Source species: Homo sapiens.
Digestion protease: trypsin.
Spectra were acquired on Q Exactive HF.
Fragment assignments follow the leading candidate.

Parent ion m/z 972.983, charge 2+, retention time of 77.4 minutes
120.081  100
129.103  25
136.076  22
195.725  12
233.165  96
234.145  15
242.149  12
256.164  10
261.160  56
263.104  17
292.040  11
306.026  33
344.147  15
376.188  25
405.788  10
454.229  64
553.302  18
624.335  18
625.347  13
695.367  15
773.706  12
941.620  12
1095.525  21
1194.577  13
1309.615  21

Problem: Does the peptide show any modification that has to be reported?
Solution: No, none.

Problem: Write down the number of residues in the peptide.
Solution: Its length is 18 residues.

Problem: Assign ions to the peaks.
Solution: [(234.145, "y2"), (454.229, "y4"), (553.302, "y5"), (624.335, "y6"), (695.367, "y7"), (1095.525, "y11"), (1194.577, "y12"), (1309.615, "y13"), (261.160, "b2"), (129.103, "y1-H2O"), (233.165, "a2"), (242.149, "GLA internal"), (256.164, "LAA internal"), (263.104, "FD internal"), (344.147, "DLD internal"), (376.188, "LFD internal"), (120.081, "Imm-F"), (136.076, "Imm-Y")]

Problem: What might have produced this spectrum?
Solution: FLFDLDVDDGLAAVGYSK
Probability correct: 0.99

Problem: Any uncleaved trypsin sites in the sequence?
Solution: It has none.

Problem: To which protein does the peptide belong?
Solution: Hydroxyacid-oxoacid transhydrogenase, mitochondrial (ADHFE1, Q8IWW8), residues 410 to 427.